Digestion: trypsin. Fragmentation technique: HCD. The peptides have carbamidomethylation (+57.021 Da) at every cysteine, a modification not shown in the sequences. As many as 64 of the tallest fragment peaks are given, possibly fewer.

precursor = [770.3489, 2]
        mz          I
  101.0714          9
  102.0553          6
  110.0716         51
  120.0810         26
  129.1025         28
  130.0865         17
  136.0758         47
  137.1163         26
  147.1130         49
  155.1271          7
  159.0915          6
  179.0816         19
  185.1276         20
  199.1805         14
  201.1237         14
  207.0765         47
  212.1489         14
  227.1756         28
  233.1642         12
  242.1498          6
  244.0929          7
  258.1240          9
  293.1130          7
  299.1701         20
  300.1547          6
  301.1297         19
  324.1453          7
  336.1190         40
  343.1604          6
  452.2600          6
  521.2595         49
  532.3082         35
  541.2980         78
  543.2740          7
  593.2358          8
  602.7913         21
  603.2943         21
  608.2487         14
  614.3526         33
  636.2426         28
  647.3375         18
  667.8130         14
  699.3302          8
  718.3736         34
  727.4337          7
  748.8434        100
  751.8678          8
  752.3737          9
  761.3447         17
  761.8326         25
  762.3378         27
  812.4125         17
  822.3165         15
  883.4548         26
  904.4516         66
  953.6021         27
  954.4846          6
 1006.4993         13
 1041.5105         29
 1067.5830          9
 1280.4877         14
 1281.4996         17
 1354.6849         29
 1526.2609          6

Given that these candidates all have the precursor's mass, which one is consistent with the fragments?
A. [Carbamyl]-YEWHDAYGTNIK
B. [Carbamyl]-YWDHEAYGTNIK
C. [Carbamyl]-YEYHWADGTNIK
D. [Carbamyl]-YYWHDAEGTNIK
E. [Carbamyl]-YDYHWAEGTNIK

C, which is [Carbamyl]-YEYHWADGTNIK. The matched b and y ions number 6 for A, 4 for B, 13 for C, 4 for D and 4 for E.

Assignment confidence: 99%
Labelled peaks: immonium E 102.0553 | immonium H 110.0716 | y_1-H2O 129.1025 | y_1-NH3 130.0865 | immonium Y 136.0758 | y_1 147.1130 | immonium W 159.0915 | a_1 179.0816 | b_1 207.0765 | internal ADG 244.0929 | internal WA 258.1240 | internal EY 293.1130 | internal YH 301.1297 | internal HW 324.1453 | b_2 336.1190 | y_9 2+ 521.2595 | y_5 532.3082 | y_10 2+ 602.7913 | y_10 2+ iso1 603.2943 | a_4 608.2487 | b_4 636.2426 | y_6 647.3375 | y_7 718.3736 | prec-H2O 2+ 761.3447 | prec-NH3 2+ 761.8326 | prec-NH3 2+ iso1 762.3378 | b_5 822.3165 | y_8 904.4516 | y_9 1041.5105 | b_10 1280.4877 | b_10 iso1 1281.4996